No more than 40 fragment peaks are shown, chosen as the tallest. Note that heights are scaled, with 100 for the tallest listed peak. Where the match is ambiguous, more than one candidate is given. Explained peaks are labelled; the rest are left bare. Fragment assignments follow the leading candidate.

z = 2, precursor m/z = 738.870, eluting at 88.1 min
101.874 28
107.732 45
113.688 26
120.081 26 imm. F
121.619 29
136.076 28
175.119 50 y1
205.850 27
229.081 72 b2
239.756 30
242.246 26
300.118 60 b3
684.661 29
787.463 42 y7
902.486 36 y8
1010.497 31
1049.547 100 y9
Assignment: [Acetyl]-ADAQFDSALDLLR
Chance of being right: 99%
Formula: C64H101N17O23
Matched intensity: 56%
Bonds covered: 6 of 12
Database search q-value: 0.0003
Measured neutral mass: 1475.725 Da
Residues the ladder does not order: A1-D2, S7-L12

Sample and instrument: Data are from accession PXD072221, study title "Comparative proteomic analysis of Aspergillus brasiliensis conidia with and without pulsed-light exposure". Sample from Aspergillus brasiliensis CBS 101740. The sample: strain: CBS 101740; material: conidia; treatment: pulsed light; dose: 1.24 J/cm2. Digested with trypsin. Mass spectrometer: Q Exactive HF.